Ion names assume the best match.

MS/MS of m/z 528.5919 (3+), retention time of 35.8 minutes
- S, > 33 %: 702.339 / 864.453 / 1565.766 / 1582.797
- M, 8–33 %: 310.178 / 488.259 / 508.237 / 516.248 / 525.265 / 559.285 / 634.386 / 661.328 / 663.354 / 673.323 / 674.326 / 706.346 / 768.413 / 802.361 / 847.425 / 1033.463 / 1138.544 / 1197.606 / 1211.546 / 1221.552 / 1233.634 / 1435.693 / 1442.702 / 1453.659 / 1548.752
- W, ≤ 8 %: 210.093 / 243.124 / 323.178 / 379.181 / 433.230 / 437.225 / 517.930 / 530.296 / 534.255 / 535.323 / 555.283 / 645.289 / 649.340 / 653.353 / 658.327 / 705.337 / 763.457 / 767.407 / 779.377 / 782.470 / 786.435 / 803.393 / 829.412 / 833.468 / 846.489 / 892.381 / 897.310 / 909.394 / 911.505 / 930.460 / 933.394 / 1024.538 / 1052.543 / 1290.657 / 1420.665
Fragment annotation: 310.18 y(2) +YK, 525.27 y(4) +NT, 653.35 y(5) +K, 767.41 y(6) +N, 864.45 y(7) +P, 1197.61 y(9) +FW, 663.35 y(10) 2+ +K, 534.26 b(4), 508.24 y(4)-NH3, 847.43 y(7)-NH3, 516.25 b(4)-H2O, 1420.67 b(11)-NH3
Best match: EEKFWPNKNTYK (0.90)
Calculated monoisotopic mass: 1582.7780 Da
Share of listed intensity explained: 23%
Cleavages seen: 8 of 11
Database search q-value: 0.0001
Neutral mass: 1582.754 Da

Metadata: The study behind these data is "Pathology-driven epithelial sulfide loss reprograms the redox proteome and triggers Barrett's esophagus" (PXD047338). Organism of origin: Homo sapiens. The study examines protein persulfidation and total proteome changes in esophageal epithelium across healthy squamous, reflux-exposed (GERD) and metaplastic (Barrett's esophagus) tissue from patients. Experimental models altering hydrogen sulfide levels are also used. Sample details: material: esophageal biopsy. Proteins were subjected to digestion with trypsin. Data were collected on timsTOF Pro 2.